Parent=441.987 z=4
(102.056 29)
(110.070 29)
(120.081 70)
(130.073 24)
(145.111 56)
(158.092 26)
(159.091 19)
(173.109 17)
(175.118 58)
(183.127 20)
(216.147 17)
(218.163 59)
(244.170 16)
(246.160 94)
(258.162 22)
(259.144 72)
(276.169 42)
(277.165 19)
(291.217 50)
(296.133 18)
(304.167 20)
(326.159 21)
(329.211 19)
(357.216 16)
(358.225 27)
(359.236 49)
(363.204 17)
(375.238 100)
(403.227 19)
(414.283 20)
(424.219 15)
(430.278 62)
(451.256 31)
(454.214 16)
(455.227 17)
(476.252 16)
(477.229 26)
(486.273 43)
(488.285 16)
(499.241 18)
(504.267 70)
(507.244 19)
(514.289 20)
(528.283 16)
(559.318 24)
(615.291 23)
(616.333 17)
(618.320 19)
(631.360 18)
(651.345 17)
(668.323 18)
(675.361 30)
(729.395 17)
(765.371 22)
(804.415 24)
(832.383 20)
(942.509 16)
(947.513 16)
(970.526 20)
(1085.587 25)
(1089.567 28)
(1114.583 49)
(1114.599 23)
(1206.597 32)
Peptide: [iTRAQ4plex]-TLAEGERVNFEVTR, probability 99%
Modifications: an iTRAQ 4-plex tag on the N-terminus | Chemical formula: C73[13C]3H125N22[15N]O25 | Calculated monoisotopic mass: 1763.9288 Da | Intensity explained: 44% | Backbone bonds with an ion: 9 of 13 | Source protein: Cold-shock protein (A4H96_05825, A0A179BJ69) | Position in protein: 41-54
Peak assignments: y_1 at 175.118, y_2 at 276.169, y_3 at 375.238, y_5 at 651.345, y_11²⁺ at 668.323, b_1 at 246.160, b_2 at 359.236, b_3 at 430.278, b_4 at 559.318, b_5 at 616.333, b_9 at 1114.599, y_1-NH3 at 158.092, y_2-NH3 at 259.144, y_2-NH3²⁺ at 130.073, y_4-H2O at 486.273, y_7-NH3²⁺ at 424.219, a_1 at 218.163, E immonium at 102.056, F immonium at 120.081

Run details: Sample organism: Acidithiobacillus ferrooxidans ATCC 53993. Conditions of this sample: strain: ATCC 53993; material: cells; itraq mix: control (114), adapted to 100 mM CdSO4 (115), 60 min shock in 75 mM CdSO4 (116). Digest: trypsin. Acquired on TripleTOF 5600.